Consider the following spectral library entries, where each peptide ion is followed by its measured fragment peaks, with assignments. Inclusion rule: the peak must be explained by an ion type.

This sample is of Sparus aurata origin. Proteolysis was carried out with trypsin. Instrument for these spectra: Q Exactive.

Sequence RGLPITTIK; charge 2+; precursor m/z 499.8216
70.065=70 "imm. P"
74.060=23 "imm. T"
84.081=40 "imm. K-NH3"
86.097=100 "imm. L/I"
129.102=40 "y1-H2O"
130.086=23 "y1-NH3"
147.112=39 "y1"
212.636=4 "b4++"
260.195=8 "y2"
361.219=5 "b7-H2O++"
361.243=4 "y3"
537.346=5 "b5"
620.383=4 "b6-H2O"
638.394=4 "b6"
721.432=4 "b7-H2O"
739.441=9 "b7"
How sure: very high

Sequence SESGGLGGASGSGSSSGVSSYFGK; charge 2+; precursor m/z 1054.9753
147.111=21 "y1"
204.133=36 "y2"
217.080=19 "b2"
315.164=17 "int(SGGL)"
351.200=55 "y3"
400.145=34 "b5-H2O"
513.229=18 "b6-H2O"
514.264=26 "y4"
601.296=22 "y5"
627.273=29 "b8-H2O"
688.326=87 "y6"
698.307=21 "b9-H2O"
787.388=19 "y7"
844.418=44 "y8"
931.449=26 "y9"
1018.483=33 "y10"
1162.529=60 "y12"
1249.563=37 "y13"
1306.584=66 "y14"
1393.615=100 "y15"
1521.673=21 "y17"
1578.700=87 "y18"
How sure: very high

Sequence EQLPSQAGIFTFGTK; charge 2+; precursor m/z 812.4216
120.081=27 "imm. F"
129.066=31 "int(AG)"
129.102=31 "y1-H2O"
130.086=14 "y1-NH3"
147.112=29 "y1"
157.097=19 "int(PS-CO)"
185.092=17 "int(PS)"
216.097=10 "int(SQ)"
230.112=10 "a2"
240.097=73 "b2-H2O"
241.081=13 "b2-NH3"
242.149=12 "int(QL)"
258.108=100 "b2"
295.139=11 "int(PSQ-H2O)"
305.181=9 "y3"
313.149=19 "int(PSQ)"
353.181=21 "b3-H2O"
384.186=8 "int(PSQA)"
452.248=14 "y4"
553.295=19 "y5"
627.329=33 "y12++"
683.870=9 "y13++"
684.371=12 "y13++ 13C"
700.364=26 "y6"
870.470=35 "y8"
941.504=30 "y9"
1069.563=8 "y10"
1156.597=17 "y11"
1253.650=83 "y12"
How sure: very high

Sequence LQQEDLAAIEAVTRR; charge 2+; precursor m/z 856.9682
175.118=66 "y1"
242.149=31 "b2"
550.330=100 "y10++"
602.370=21 "y5"
607.844=18 "y11++"
714.387=21 "y6-NH3"
727.883=16 "y13-NH3++"
736.392=19 "y13++"
800.423=14 "y14++"
848.452=21 "prec-NH3++"
898.509=20 "y8-NH3"
969.541=16 "y9-NH3"
986.567=12 "y9"
1454.747=15 "y13-NH3"
How sure: very high